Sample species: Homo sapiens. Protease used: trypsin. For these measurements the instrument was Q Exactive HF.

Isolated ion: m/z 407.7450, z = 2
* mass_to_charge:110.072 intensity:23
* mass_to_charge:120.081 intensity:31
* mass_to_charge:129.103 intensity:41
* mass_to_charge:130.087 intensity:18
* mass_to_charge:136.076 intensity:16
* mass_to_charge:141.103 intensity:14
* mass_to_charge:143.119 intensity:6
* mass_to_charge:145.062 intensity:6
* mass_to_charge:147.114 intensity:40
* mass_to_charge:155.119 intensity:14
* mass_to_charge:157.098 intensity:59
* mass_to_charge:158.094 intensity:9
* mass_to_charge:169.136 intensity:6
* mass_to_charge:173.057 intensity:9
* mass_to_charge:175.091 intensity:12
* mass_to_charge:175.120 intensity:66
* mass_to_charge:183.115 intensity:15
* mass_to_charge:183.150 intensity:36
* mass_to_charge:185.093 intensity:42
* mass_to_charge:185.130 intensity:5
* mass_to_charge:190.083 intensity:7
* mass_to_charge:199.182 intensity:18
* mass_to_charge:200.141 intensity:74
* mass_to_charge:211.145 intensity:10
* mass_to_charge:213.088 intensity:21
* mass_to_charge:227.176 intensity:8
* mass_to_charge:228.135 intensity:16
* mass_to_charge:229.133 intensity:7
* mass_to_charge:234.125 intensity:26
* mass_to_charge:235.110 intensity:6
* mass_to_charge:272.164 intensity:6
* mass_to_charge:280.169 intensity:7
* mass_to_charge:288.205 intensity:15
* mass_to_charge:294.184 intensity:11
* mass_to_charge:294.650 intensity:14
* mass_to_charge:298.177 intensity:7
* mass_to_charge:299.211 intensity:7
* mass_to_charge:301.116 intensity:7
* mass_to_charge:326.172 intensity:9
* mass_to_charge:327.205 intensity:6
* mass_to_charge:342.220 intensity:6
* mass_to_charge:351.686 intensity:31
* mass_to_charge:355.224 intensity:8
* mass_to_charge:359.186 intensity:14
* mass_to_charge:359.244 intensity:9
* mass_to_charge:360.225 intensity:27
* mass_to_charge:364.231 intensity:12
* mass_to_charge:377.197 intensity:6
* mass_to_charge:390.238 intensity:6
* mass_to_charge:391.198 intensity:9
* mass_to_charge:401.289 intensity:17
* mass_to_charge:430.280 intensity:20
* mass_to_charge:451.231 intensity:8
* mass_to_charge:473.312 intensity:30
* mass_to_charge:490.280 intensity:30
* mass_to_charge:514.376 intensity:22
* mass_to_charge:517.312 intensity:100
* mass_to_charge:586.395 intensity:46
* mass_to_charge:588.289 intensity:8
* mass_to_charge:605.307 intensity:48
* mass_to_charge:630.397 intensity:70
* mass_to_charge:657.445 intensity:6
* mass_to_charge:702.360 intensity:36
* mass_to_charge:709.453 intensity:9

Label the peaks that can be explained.
  175.120 y1
  359.244 y3
  430.280 y4
  517.312 y5
  630.397 y6
  364.231 y7^2+
  185.093 b2
  298.177 b3
  158.094 y1-17
  229.133 y2-17
  342.220 y3-17
  355.224 y7-18^2+
  280.169 b3-18
  157.098 a2
  272.164 internal-LSA

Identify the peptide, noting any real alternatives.
* SPLSALAR, probability 99%

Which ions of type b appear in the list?
b2 and b3.

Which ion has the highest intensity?
m/z 517.312: y5, the last 5 residues (SALAR), charge 1+.

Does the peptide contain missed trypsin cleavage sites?
The peptide contains none.

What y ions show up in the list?
y1, y3, y4, y5, y6 and y7.